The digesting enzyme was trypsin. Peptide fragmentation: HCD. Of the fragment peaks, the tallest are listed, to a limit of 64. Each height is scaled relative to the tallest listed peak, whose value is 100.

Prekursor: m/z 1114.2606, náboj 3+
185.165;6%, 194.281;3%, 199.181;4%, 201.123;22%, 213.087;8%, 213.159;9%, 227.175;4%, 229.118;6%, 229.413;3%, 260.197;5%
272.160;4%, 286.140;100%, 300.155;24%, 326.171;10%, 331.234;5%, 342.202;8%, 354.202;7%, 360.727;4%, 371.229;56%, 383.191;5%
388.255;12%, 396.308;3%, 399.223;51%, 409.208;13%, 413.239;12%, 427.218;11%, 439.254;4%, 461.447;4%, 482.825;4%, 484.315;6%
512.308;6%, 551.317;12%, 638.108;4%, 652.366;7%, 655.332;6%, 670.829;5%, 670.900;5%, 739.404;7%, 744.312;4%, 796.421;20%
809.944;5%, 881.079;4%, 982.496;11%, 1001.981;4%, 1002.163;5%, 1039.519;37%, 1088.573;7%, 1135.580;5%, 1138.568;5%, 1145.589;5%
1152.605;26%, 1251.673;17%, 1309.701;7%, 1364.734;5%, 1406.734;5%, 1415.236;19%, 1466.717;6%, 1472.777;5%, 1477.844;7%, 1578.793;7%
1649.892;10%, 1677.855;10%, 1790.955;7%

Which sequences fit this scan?
VADIIPDLTIDNGPEKGDLLVLGWGSTYGAIK [99%]

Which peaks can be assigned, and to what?
185.165  int. LV-CO
199.181  int. II-CO
201.123  int. DI-CO
213.087  int. PD
213.159  int. LV
227.175  int. II
229.118  int. DI
260.197  y2
286.140  b3
300.155  int. ADI
326.171  int. IPD
331.234  y3
342.202  int. DII
371.229  y4-NH3
388.255  y4
399.223  b4
413.239  int. ADII
427.218  int. PDLT
439.254  int. DIIP
484.315  a5
512.308  b5
551.317  y5
652.366  y6
655.332  int. PDLTID
739.404  y7
796.421  y8
982.496  y9
1039.519  y10
1135.580  y11-NH3
1145.589  y22^2
1152.605  y11
1251.673  y12
1406.734  y27-NH3^2
1415.236  y27^2
1477.844  y14
1649.892  y16

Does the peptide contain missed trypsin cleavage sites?
Missed sites: 1, after K16.

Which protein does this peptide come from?
Alpha oxoglutarate ferredoxin oxidoreductase, alpha subunit (CT0163, Q8KG07), residues 509 to 540.

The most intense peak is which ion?
What appears at m/z 286.140 is b3, namely the first 3 residues (VAD), charge 1+.

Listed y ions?
y2, y3, y4, y5, y6, y7, y8, y9, y10, y11, y12, y14, y16, y22 and y27.